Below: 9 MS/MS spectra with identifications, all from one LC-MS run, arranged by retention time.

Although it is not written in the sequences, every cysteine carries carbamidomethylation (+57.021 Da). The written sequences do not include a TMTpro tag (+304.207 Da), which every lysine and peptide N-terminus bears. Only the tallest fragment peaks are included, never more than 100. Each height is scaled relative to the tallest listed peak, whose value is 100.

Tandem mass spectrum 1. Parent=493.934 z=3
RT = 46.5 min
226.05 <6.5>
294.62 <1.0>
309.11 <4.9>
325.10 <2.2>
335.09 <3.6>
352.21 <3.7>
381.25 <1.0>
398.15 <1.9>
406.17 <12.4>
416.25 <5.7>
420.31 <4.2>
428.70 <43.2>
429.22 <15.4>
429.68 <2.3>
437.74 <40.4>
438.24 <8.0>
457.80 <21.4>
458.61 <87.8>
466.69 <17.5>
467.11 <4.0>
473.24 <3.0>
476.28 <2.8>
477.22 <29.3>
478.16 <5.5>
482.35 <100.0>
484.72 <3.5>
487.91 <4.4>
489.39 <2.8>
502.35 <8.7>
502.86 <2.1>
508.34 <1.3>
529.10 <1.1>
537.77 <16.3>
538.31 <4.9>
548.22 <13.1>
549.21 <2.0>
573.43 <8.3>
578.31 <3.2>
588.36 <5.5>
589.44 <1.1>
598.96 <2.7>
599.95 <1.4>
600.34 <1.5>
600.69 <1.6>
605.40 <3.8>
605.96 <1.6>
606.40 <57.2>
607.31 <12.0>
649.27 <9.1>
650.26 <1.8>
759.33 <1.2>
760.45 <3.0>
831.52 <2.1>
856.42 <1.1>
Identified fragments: 325.10 y6²⁺ | 335.09 y2 | 406.17 y3 | 416.25 b5²⁺ | 428.70 y8-H2O²⁺ | 437.74 y8²⁺ | 457.80 b6-H2O²⁺ | 466.69 b6²⁺ | 477.22 y4 | 478.16 y4 M+1 | 502.35 b7²⁺ | 537.77 y10²⁺ or b8²⁺ | 548.22 y5 | 549.21 y5 M+1 | 573.43 b9²⁺ | 578.31 a3 | 588.36 b3-H2O | 589.44 b3-H2O M+1 | 606.40 b3 | 607.31 b3 M+1 | 649.27 y6 | 650.26 y6 M+1 | 831.52 b5
Peptide: TSLPQTAAACR
Confidence in the match: 99%
PTMs: only the fixed ones; Calculated monoisotopic mass: 1478.7836 Da; Cleavages seen: 6 of 10

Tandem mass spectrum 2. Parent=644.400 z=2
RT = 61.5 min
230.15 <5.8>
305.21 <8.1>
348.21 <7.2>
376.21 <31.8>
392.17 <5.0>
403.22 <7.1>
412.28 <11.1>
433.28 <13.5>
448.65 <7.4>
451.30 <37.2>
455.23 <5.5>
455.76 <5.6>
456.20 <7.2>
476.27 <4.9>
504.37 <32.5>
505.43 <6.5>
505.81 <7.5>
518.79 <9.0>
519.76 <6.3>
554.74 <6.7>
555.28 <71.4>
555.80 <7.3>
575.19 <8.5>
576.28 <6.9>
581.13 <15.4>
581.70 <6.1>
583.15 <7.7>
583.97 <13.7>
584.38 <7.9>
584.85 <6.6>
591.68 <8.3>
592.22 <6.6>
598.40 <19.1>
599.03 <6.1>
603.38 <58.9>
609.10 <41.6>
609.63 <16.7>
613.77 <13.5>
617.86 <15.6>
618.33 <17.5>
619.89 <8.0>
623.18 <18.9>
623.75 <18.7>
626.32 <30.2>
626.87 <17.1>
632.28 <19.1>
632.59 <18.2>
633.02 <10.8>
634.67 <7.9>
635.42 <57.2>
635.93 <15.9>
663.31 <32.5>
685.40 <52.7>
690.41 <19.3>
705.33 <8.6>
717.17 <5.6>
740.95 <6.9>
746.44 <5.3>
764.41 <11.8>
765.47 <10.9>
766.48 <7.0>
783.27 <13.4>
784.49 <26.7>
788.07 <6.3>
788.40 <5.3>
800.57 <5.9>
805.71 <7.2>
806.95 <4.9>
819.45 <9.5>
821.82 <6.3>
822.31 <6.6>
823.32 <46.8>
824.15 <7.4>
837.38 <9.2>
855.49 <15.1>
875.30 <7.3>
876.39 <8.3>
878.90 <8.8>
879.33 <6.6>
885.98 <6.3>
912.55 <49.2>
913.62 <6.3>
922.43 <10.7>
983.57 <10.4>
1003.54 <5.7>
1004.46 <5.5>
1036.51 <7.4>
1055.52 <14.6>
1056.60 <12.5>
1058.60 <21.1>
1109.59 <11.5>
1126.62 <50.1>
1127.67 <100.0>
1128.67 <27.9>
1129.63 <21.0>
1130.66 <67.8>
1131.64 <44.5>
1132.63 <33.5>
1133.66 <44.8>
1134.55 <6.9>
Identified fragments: 348.21 a1 | 376.21 b1 | 433.28 b2 | 451.30 y1 | 476.27 a3 | 504.37 b3 | 505.43 b3 M+1 | 598.40 y2 | 603.38 b4 | 635.42 precursor-H2O²⁺ | 685.40 y3 | 690.41 b5 | 784.49 y4 | 819.45 b6-H2O | 837.38 b6 | 855.49 y5 | 912.55 y6 | 913.62 y6 M+1
Peptide: AGAVSFK
Confidence in the match: 99%
PTMs: only the fixed ones; Calculated monoisotopic mass: 1286.7844 Da; Cleavages seen: 6 of 6

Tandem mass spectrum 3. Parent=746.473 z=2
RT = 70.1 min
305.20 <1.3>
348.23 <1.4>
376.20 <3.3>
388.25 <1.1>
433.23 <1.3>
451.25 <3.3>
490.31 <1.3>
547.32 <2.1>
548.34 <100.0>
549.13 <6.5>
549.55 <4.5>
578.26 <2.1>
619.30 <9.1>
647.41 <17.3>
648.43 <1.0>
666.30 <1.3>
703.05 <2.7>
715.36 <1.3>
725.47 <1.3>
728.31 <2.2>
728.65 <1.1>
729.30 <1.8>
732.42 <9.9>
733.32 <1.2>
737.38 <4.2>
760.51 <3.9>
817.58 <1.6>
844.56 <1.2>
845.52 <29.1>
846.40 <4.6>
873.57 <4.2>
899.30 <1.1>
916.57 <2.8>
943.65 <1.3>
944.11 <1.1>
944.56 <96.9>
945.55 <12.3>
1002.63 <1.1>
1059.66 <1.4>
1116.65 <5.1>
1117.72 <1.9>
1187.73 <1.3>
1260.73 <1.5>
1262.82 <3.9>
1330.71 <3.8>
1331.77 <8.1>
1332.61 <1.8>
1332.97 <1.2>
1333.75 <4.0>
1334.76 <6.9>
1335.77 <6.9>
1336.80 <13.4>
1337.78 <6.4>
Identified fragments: 376.20 b1 | 451.25 y1 | 548.34 y2 | 619.30 b4 | 647.41 y3 | 648.43 y3 M+1 | 732.42 b5 | 733.32 b5 M+1 | 737.38 precursor-H2O²⁺ | 760.51 y4 | 845.52 b6 | 846.40 b6 M+1 | 873.57 y5 | 916.57 a7 | 944.56 b7 | 945.55 b7 M+1 | 1116.65 y8 | 1117.72 y8 M+1
Peptide: AGGELLVPK
Confidence in the match: 99%
PTMs: only the fixed ones; Calculated monoisotopic mass: 1490.9318 Da; Cleavages seen: 6 of 8

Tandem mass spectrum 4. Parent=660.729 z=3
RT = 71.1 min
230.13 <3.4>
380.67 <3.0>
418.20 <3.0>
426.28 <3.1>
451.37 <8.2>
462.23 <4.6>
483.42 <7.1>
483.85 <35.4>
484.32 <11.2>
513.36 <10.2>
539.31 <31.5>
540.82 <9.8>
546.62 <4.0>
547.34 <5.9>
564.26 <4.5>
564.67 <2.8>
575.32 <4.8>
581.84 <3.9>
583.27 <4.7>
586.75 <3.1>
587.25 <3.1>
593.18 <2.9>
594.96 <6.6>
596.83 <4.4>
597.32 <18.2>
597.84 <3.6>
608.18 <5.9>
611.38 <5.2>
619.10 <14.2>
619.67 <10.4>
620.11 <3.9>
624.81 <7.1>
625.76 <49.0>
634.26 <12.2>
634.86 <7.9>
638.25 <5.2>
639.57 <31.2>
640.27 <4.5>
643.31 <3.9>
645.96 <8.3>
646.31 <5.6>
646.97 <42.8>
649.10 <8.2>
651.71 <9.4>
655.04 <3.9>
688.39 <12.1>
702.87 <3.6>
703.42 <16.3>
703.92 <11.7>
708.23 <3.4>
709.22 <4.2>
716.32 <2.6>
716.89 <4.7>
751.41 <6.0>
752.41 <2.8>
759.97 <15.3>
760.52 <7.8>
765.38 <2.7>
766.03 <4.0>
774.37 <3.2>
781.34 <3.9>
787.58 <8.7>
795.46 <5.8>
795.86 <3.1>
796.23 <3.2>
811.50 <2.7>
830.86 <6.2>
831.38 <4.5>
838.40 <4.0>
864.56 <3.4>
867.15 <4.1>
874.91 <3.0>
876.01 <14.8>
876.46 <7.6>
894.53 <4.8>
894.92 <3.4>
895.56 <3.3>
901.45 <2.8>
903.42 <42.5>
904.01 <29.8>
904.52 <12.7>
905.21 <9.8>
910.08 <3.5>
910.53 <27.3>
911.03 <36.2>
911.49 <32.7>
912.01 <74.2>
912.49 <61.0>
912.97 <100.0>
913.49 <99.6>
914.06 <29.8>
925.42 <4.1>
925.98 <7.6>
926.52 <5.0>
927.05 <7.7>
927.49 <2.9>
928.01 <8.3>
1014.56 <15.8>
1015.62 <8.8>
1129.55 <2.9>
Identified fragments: 462.23 y4 | 483.85 b3²⁺ | 540.82 b4²⁺ | 575.32 y5 | 597.32 b5²⁺ | 646.97 b6²⁺ | 688.39 y6 | 703.42 b7²⁺ | 759.97 b8²⁺ | 787.58 y7 | 903.42 b11²⁺ | 1014.56 y9 | 1015.62 y9 M+1 | 1129.55 y10
Peptide: NKDNLVLLATDR
Confidence in the match: 99%
PTMs: only the fixed ones; Calculated monoisotopic mass: 1979.1661 Da; Cleavages seen: 8 of 11

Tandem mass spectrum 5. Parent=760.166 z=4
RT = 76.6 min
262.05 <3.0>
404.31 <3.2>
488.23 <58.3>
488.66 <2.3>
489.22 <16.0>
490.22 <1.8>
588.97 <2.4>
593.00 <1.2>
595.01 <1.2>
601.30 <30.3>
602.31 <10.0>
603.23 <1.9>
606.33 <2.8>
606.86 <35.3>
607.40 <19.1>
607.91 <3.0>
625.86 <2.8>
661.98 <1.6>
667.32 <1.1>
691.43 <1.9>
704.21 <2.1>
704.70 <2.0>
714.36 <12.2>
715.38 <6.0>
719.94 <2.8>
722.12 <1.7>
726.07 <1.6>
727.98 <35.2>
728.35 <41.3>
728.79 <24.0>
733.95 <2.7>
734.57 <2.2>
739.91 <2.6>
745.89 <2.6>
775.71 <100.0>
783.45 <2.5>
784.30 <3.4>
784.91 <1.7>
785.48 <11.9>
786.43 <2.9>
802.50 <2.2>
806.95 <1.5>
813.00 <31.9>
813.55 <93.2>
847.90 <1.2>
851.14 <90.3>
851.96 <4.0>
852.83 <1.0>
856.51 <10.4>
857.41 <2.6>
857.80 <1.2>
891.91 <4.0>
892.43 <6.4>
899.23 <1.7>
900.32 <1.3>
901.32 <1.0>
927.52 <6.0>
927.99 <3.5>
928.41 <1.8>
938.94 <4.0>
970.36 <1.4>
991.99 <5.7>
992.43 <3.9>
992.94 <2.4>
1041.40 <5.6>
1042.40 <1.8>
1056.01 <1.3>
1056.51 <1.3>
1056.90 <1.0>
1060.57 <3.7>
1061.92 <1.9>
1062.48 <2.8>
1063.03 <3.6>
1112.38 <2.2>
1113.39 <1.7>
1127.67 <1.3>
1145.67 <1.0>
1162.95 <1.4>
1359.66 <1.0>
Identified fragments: 262.05 y2 | 488.23 y4 | 601.30 y5 | 602.31 y5 M+1 | 606.86 b6²⁺ | 714.36 y6 | 715.38 y6 M+1 | 719.94 b8²⁺ | 785.48 y7 | 786.43 y7 M+1 | 813.00 b10²⁺ | 856.51 y8 | 857.41 y8 M+1 | 891.91 b12²⁺ | 991.99 b14²⁺
Peptide: GAYALKPEEGSAAEQAAALLPESR
Confidence in the match: 99%
PTMs: only the fixed ones; Calculated monoisotopic mass: 3036.6377 Da; Cleavages seen: 11 of 23

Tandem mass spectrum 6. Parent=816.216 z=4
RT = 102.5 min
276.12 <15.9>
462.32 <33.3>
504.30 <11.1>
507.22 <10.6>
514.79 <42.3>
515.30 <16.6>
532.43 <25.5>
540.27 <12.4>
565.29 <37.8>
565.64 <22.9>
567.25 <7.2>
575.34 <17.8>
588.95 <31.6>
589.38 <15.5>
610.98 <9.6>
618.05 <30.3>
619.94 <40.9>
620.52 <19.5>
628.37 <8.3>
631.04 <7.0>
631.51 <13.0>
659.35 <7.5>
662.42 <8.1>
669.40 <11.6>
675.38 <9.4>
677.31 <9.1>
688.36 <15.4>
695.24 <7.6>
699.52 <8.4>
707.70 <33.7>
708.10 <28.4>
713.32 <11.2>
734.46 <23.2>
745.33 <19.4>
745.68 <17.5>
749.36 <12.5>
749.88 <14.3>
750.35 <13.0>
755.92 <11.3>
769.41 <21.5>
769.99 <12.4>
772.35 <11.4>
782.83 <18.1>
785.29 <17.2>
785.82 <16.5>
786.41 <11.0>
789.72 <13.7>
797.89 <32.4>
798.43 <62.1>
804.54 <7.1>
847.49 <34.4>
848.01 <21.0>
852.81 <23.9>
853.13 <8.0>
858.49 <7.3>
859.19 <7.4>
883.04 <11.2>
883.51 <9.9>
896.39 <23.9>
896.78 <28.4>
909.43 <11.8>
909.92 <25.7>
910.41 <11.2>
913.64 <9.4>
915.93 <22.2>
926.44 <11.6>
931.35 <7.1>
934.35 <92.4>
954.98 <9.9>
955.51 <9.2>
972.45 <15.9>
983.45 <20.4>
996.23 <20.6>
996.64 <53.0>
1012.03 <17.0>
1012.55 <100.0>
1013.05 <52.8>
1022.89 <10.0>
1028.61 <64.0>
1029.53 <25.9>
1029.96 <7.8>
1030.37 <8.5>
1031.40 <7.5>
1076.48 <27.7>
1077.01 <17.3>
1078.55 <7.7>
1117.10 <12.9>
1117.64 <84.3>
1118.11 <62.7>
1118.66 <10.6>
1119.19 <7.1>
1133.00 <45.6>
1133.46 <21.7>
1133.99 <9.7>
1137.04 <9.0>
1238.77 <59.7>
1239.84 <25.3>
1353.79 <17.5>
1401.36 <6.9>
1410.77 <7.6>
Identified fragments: 276.12 y2 | 462.32 y3 | 514.79 y9²⁺ | 575.34 y4 | 588.95 b5²⁺ | 619.94 y11²⁺ | 662.42 b6²⁺ | 677.31 y12²⁺ | 688.36 y5 | 749.36 y14²⁺ | 769.41 y6-H2O or b8²⁺ | 785.29 y15²⁺ | 798.43 b9²⁺ | 847.49 b10²⁺ | 883.04 b11²⁺ | 913.64 y8-H2O | 926.44 b12²⁺ | 931.35 y8 | 954.98 b13²⁺ | 1012.55 b14²⁺ | 1028.61 y9 | 1029.53 y9 M+1 | 1117.64 b16²⁺ | 1238.77 y11 | 1239.84 y11 M+1 | 1353.79 y12 | 1410.77 y13
Peptide: IKDNPFTLGVASGDPLPGSVLLWTR
Confidence in the match: 99%
PTMs: only the fixed ones; Calculated monoisotopic mass: 3260.8418 Da; Cleavages seen: 14 of 24

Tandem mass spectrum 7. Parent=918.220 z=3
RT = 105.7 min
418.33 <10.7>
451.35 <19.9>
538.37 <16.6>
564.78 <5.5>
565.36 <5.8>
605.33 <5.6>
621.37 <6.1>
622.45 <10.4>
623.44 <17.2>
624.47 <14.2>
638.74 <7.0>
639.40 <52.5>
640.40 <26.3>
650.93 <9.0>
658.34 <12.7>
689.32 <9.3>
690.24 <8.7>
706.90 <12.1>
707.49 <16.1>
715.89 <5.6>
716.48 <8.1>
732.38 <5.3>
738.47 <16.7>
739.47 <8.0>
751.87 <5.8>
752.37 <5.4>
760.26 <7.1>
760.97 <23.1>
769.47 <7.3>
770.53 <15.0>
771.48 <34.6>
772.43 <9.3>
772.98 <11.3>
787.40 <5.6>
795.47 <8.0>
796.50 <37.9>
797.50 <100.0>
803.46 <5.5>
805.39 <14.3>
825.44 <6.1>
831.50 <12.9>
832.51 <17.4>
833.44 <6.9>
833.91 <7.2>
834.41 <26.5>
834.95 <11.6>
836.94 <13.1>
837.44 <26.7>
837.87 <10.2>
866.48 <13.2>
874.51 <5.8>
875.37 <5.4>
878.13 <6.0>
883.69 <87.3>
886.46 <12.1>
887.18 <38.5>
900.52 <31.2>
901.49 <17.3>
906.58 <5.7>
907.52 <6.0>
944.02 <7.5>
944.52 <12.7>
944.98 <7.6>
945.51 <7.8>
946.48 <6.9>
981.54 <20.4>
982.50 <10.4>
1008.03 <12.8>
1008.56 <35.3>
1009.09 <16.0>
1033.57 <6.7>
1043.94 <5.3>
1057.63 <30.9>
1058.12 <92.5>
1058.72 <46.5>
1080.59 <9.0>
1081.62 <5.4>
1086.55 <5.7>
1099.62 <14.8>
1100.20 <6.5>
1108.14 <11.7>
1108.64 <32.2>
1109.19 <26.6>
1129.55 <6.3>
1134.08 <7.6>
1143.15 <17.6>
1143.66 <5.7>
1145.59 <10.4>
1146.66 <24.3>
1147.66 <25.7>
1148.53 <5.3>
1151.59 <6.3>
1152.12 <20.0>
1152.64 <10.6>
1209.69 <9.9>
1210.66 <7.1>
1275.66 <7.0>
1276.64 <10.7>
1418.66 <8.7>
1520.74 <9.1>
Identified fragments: 451.35 y1 | 538.37 y2 | 605.33 y8²⁺ | 621.37 y3-H2O | 622.45 b3-H2O or y3-NH3 | 639.40 y3 | 715.89 b11²⁺ | 738.47 y4 | 739.47 y4 M+1 | 772.98 b12²⁺ | 837.44 b13²⁺ | 866.48 y5 | 886.46 b14²⁺ | 907.52 b6 | 944.52 b15²⁺ | 981.54 y6 | 982.50 y6 M+1 | 1008.03 b16²⁺ | 1009.09 y16²⁺ | 1058.12 b17²⁺ | 1080.59 y7 | 1081.62 y7 M+1 | 1108.64 b18²⁺ | 1152.12 b19²⁺ | 1209.69 y8 | 1210.66 y8 M+1
Peptide: VHVPGLPLLSLIEVDQVTSK
Confidence in the match: 99%
PTMs: only the fixed ones; Calculated monoisotopic mass: 2751.6395 Da; Cleavages seen: 11 of 19

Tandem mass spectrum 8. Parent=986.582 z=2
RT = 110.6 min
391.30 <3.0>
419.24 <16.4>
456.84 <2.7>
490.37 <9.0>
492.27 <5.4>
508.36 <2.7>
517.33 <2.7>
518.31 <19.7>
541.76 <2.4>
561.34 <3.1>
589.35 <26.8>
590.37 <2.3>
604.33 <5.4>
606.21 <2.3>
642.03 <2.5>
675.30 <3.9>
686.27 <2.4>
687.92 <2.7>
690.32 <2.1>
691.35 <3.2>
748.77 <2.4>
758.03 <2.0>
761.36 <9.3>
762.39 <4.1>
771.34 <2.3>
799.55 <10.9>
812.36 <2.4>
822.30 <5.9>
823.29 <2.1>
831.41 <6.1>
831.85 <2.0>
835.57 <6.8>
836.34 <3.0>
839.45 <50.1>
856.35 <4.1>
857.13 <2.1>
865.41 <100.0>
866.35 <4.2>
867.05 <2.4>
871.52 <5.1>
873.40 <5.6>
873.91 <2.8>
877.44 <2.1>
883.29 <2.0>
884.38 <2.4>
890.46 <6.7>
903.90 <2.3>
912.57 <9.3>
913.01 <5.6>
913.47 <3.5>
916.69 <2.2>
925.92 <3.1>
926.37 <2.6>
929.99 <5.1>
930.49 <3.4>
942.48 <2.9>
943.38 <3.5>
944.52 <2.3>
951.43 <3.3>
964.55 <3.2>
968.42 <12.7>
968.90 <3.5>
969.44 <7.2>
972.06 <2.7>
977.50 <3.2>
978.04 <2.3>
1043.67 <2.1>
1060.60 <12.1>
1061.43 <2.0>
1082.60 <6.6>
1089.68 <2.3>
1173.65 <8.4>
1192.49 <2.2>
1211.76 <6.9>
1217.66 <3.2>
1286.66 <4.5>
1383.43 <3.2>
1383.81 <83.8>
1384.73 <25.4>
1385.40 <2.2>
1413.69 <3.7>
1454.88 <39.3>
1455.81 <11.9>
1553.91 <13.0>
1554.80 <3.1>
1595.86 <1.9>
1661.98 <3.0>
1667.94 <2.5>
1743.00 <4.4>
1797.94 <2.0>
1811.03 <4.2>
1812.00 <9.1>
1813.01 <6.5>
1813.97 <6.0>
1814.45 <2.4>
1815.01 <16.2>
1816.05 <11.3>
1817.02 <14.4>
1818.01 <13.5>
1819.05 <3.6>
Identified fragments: 391.30 a1 | 419.24 b1 | 490.37 a2 | 518.31 b2 | 561.34 a3 | 589.35 b3 | 590.37 b3 M+1 | 690.32 y6 | 761.36 y7 | 762.39 y7 M+1 | 799.55 b5 | 873.40 y8-NH3 | 890.46 y8 | 912.57 b6 | 1060.60 y10 | 1061.43 y10 M+1 | 1082.60 b8 | 1173.65 y11 | 1211.76 b9 | 1286.66 y12 | 1383.81 y13 | 1384.73 y13 M+1 | 1454.88 y14 | 1455.81 y14 M+1 | 1553.91 y15 | 1554.80 y15 M+1 | 1595.86 b13-H2O | 1667.94 b14-NH3 | 1797.94 b15
Peptide: NVAPLLAVEAMTVALR
Confidence in the match: 99%
PTMs: only the fixed ones; Calculated monoisotopic mass: 1971.1512 Da; Cleavages seen: 10 of 15

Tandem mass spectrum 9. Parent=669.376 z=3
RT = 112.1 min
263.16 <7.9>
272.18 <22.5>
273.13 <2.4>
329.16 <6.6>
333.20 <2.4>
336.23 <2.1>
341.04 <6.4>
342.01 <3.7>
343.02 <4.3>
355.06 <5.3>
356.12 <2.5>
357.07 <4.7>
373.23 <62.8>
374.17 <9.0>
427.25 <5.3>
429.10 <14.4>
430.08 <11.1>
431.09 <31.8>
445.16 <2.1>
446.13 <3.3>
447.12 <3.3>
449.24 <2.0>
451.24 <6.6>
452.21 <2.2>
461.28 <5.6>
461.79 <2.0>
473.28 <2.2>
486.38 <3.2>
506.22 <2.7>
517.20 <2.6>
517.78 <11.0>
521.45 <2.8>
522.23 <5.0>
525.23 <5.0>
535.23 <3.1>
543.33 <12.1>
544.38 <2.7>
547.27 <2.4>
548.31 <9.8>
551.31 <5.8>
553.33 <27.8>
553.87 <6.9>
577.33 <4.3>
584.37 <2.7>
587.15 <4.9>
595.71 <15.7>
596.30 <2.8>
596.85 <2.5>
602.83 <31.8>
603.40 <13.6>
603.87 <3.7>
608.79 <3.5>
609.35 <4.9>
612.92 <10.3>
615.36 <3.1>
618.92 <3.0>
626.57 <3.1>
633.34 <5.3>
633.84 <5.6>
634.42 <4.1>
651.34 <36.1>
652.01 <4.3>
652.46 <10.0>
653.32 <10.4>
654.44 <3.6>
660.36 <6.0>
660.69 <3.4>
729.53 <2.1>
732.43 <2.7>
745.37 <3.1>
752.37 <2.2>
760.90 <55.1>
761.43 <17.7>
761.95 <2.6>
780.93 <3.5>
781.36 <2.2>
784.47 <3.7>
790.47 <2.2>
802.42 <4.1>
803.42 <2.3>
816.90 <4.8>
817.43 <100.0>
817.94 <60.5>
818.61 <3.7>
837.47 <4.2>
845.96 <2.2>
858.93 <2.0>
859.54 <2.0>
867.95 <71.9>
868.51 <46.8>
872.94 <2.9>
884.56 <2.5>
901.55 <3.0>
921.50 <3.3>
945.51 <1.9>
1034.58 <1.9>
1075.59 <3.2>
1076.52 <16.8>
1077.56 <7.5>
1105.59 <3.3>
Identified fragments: 272.18 y2 | 373.23 y3 | 374.17 y3 M+1 | 486.38 y4 | 517.78 b7²⁺ | 543.33 y5 or y10²⁺ | 548.31 a3 | 553.33 b8²⁺ | 602.83 b9²⁺ | 653.32 y6-H2O | 760.90 b12²⁺ | 790.47 b5 | 802.42 y7 | 803.42 y7 M+1 | 817.43 b13²⁺ | 867.95 b14²⁺ | 901.55 y8 | 921.50 b6 | 1034.58 b7 | 1105.59 b8
Peptide: AAETLMLAVMQGLTPR
Confidence in the match: 99%
PTMs: only the fixed ones; Calculated monoisotopic mass: 2005.1025 Da; Cleavages seen: 8 of 15

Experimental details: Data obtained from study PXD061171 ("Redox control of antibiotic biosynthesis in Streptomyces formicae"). The sample is from Streptomyces formicae. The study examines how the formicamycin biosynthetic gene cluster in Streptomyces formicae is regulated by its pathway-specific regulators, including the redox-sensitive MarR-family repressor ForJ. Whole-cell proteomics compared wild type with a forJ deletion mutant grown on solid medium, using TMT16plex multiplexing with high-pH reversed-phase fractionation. The proteins had been digested by trypsin. The fragmentation method was CID, and the measurements were made on Orbitrap Eclipse. Fragment masses are of low resolution, good to about 0.5 m/z.